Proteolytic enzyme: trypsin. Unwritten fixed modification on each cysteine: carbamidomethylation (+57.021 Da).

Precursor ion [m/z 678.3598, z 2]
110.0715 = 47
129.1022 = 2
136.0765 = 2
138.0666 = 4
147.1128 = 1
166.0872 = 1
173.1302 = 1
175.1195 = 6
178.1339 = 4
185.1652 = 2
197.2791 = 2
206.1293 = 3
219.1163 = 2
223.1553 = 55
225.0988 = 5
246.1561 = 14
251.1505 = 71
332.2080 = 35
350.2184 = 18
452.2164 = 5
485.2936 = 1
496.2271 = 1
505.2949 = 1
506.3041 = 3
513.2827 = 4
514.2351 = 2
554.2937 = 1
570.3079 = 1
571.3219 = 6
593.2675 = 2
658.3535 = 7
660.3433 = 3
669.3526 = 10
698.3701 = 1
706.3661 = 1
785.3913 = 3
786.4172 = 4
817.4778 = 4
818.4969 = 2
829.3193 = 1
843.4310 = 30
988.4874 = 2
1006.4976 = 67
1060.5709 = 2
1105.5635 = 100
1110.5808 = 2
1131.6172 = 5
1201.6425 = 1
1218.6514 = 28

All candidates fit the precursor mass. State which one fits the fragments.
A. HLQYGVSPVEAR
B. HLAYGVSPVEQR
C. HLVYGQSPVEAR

The peptide is HLVYGQSPVEAR (C). b and y ions with a match: 9 for A, 4 for B and 15 for C.

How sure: 0.99
Assignments:
ion	m/z
y1	175.1195
y2	246.1561
y5	571.3219
y6	658.3535
y7	786.4172
y8	843.4310
y9	1006.4976
y10	1105.5635
y11	1218.6514
b2	251.1505
b3	350.2184
b4	513.2827
b5	570.3079
b6	698.3701
b7	785.3913
y5-NH3	554.2937
y9-H2O	988.4874
b3-H2O	332.2080
a2	223.1553
precursor-H2O++	669.3526
imm(H)	110.0715
imm(Y)	136.0765